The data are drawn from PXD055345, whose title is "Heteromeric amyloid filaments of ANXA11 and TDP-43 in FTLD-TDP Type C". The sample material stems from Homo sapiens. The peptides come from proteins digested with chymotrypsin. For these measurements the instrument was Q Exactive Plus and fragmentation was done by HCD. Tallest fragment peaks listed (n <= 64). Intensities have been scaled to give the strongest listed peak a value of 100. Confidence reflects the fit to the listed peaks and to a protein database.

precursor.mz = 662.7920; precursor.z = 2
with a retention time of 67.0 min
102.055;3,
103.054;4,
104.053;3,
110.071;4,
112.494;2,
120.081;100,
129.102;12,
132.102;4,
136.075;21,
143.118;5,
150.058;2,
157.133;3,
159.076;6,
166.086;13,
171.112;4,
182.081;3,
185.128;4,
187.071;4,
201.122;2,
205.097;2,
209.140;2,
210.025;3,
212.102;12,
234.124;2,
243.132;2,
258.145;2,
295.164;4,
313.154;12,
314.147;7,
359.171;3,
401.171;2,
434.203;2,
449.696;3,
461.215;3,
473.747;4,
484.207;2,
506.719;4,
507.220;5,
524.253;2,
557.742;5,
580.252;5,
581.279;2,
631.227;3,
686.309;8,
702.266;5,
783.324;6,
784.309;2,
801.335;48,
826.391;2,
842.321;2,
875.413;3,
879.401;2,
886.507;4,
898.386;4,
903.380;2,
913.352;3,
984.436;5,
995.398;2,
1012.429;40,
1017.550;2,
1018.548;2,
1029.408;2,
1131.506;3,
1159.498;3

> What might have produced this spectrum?
1. VADREDDPNFF, probability 99%

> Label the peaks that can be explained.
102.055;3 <Imm-E>,
103.054;4 <unknown>,
104.053;3 <unknown>,
110.071;4 <unknown>,
112.494;2 <unknown>,
120.081;100 <Imm-F>,
129.102;12 <unknown>,
132.102;4 <unknown>,
136.075;21 <unknown>,
143.118;5 <a2>,
150.058;2 <unknown>,
157.133;3 <unknown>,
159.076;6 <internal AD-CO>,
166.086;13 <y1>,
171.112;4 <b2>,
182.081;3 <unknown>,
185.128;4 <unknown>,
187.071;4 <internal AD>,
201.122;2 <unknown>,
205.097;2 <unknown>,
209.140;2 <unknown>,
210.025;3 <unknown>,
212.102;12 <internal PN>,
234.124;2 <unknown>,
243.132;2 <unknown>,
258.145;2 <a3>,
295.164;4 <unknown>,
313.154;12 <y2>,
314.147;7 <unknown>,
359.171;3 <internal PNF>,
401.171;2 <b7²⁺>,
434.203;2 <unknown>,
449.696;3 <b8²⁺>,
461.215;3 <unknown>,
473.747;4 <unknown>,
484.207;2 <unknown>,
506.719;4 <b9²⁺>,
507.220;5 <y4-NH3>,
524.253;2 <y4>,
557.742;5 <unknown>,
580.252;5 <b10²⁺>,
581.279;2 <unknown>,
631.227;3 <unknown>,
686.309;8 <b6>,
702.266;5 <unknown>,
783.324;6 <b7-H2O>,
784.309;2 <b7-NH3>,
801.335;48 <b7>,
826.391;2 <unknown>,
842.321;2 <unknown>,
875.413;3 <unknown>,
879.401;2 <unknown>,
886.507;4 <unknown>,
898.386;4 <b8>,
903.380;2 <unknown>,
913.352;3 <unknown>,
984.436;5 <a9>,
995.398;2 <b9-NH3>,
1012.429;40 <b9>,
1017.550;2 <unknown>,
1018.548;2 <unknown>,
1029.408;2 <unknown>,
1131.506;3 <a10>,
1159.498;3 <b10>

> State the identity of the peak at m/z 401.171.
m/z 401.171 corresponds to b7²⁺, i.e. the first 7 residues (VADREDD), charge 2+.

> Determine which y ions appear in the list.
y1, y2 and y4.

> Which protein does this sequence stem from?
Glutamate dehydrogenase 2, mitochondrial (GLUD2, P49448), residues 57 to 67 (shared; other genes: 1).

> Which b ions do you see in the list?
b2, b6, b7, b8, b9 and b10.